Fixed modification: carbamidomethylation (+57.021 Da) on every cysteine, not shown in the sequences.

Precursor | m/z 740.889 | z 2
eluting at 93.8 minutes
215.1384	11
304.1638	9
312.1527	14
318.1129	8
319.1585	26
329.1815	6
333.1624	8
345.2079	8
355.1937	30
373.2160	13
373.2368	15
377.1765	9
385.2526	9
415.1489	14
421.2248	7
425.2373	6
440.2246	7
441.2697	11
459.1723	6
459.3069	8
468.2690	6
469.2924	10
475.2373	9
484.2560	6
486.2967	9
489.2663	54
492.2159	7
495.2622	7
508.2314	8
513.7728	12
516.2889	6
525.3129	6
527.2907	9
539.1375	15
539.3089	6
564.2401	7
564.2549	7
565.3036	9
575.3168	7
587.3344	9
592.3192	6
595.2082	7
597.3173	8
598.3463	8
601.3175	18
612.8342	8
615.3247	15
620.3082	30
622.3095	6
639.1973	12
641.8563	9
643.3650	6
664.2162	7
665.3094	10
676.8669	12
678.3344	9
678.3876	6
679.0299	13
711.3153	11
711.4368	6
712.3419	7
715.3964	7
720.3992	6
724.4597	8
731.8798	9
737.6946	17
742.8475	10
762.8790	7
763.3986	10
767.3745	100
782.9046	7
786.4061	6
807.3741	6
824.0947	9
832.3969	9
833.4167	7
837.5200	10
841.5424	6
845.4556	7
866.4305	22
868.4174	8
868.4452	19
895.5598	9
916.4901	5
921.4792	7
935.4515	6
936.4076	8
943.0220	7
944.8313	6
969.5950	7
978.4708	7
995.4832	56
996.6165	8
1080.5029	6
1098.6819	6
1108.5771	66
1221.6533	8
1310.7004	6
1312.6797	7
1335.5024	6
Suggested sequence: ATSLLEVFMGIDGK
Estimated confidence: 99%
Alternative assignments: none found
Elemental formula: C66H109N15O21S
Monoisotopic mass: 1479.7643 Da
Explained intensity: 38%
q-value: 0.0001
Measured neutral mass: 1479.763 Da
Stretches of unproven order: A1-S3, G10-I11, D12-K14
Marked peaks: y3 (319.1585), y5 (489.2663), y6 (620.3082), y7 (767.3745), y8 (866.4305), y9 (995.4832), y10 (1108.5771), y11 (1221.6533), b5 (486.2967), b6 (615.3247), y9-17 (978.4708), b4-18 (355.1937), b6-18 (597.3173), precursor-18^2 (731.8798)

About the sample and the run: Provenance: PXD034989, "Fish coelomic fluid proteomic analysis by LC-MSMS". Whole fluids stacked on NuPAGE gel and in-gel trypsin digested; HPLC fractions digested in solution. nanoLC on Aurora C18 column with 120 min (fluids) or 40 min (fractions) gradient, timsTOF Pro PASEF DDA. Enzymatic digestion was performed using trypsin. Acquisition was done on timsTOF Pro.